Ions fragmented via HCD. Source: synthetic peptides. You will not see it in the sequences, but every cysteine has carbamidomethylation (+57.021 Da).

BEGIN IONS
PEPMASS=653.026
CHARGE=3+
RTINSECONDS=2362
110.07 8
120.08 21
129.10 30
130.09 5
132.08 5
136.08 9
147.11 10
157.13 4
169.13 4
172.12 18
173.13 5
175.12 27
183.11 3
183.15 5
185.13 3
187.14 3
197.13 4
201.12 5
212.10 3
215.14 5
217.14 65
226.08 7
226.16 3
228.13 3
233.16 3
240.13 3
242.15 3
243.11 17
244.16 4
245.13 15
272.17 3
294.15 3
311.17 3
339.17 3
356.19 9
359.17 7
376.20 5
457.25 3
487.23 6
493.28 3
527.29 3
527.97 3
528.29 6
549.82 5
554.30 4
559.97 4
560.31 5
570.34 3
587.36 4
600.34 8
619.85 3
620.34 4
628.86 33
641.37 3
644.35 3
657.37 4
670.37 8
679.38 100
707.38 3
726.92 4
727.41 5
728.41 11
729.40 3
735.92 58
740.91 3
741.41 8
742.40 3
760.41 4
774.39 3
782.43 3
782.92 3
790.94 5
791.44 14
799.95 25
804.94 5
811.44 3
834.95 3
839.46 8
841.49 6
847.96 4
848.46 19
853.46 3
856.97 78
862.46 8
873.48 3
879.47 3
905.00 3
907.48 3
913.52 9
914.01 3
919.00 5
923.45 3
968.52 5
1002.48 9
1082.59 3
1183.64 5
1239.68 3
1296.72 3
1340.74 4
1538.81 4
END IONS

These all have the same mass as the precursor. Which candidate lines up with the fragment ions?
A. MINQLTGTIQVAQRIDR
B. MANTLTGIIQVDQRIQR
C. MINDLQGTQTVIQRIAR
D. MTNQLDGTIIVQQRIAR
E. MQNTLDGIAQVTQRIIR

A
Matching b and y ions: 13 for A, 2 for B, 6 for C, 2 for D and 2 for E.

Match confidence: 99%
Peak assignments:
ion	m/z
y(1)	175.12
internal LT-CO	187.14
internal LT-H2O	197.13
internal LT	215.14
a(2)	217.14
internal IN	228.13
internal QL	242.15
internal NQ	243.11
b(2)	245.13
internal INQ	356.19
b(3)	359.17
b(4)	487.23
y(8)^2+	493.28
y(9)^2+	549.82
y(10)^2+	600.34
y(11)-H2O^2+	619.85
y(11)-NH3^2+	620.34
y(11)^2+	628.86
y(12)^2+	679.38
y(13)-H2O^2+	726.92
y(13)-NH3^2+	727.41
y(13)^2+	735.92
y(14)-H2O^2+	790.94
y(14)-NH3^2+	791.44
y(14)^2+	799.95
y(15)-H2O^2+	847.96
y(15)-NH3^2+	848.46
y(15)^2+	856.97
y(16)-NH3^2+	905.00
y(16)^2+	913.52
y(8)-NH3	968.52
y(11)-NH3	1239.68
y(12)-NH3	1340.74